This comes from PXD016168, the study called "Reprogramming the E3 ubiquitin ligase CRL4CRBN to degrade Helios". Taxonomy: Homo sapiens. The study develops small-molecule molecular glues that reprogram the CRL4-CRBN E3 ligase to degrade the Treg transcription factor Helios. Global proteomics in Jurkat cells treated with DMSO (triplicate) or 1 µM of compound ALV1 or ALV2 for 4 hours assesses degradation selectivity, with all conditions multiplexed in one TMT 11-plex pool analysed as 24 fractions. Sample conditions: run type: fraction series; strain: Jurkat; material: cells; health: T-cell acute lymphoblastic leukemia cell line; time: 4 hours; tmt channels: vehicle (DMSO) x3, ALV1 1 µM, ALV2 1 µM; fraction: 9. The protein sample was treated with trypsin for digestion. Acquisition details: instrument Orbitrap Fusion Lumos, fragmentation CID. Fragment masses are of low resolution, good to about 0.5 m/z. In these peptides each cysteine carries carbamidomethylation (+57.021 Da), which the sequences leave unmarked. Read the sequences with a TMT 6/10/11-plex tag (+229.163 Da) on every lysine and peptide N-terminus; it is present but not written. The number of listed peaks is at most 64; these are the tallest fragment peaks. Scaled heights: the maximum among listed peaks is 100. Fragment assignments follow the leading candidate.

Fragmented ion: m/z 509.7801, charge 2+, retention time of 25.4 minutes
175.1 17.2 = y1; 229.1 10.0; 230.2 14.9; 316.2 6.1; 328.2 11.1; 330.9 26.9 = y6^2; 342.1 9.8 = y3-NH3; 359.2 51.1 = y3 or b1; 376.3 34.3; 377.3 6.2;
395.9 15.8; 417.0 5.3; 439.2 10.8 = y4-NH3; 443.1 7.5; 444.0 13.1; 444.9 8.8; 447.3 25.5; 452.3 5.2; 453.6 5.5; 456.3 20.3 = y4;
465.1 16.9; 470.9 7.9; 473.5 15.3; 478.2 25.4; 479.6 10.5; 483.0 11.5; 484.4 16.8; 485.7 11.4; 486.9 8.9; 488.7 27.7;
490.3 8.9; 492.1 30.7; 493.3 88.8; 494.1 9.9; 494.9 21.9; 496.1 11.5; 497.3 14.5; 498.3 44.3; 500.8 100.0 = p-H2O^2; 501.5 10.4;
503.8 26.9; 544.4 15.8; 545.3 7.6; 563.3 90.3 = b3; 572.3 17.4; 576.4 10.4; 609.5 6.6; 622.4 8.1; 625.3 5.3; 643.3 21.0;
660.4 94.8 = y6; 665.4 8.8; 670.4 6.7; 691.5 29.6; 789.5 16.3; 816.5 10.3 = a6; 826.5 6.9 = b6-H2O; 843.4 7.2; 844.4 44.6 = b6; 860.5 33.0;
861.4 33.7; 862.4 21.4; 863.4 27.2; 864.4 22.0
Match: EFGPPSR - medium
Measured neutral mass: 1017.546 Da